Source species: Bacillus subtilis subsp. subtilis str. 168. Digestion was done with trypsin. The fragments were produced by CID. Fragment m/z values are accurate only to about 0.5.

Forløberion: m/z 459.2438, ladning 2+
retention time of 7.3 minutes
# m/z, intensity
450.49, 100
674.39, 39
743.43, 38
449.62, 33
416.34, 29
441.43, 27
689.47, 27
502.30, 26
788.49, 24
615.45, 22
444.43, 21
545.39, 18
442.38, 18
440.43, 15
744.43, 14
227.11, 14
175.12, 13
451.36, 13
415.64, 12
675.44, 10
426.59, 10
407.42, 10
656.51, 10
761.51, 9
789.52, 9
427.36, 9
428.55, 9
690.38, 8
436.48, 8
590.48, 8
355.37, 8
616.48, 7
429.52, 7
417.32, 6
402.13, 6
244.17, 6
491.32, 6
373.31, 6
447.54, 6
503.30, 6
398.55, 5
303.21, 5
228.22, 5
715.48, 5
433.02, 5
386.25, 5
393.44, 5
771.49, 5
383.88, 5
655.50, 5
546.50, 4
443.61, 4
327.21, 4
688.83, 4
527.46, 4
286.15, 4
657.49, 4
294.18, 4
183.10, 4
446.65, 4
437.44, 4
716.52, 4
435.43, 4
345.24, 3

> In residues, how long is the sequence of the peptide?
Number of residues: 7.

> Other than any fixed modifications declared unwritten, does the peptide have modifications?
No, none.

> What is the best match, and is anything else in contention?
1. SREEIQR	confident, 99%

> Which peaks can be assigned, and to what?
parent-H2O^2 (450.49) | y5 (674.39) | b6 (743.43) | y3 (416.34) | b4 (502.30) | b5 (615.45) | y4 (545.39) | b6 13C (744.43) | b2-NH3 (227.11) | y1 (175.12) | y5 13C (675.44) | b5 13C (616.48) | y3 13C (417.32) | b2 (244.17) | b3 (373.31) | b4 13C (503.30) | y2 (303.21) | a6 (715.48) | y4 13C (546.50) | a3 (345.24)

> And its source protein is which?
Elongation factor Tu (tuf, P33166), residues 285 to 291.

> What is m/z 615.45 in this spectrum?
Ion: b5. m/z: 615.45. Corresponds to the first 5 residues (SREEI), charge 1+.

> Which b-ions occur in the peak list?
b2, b3, b4, b5 and b6.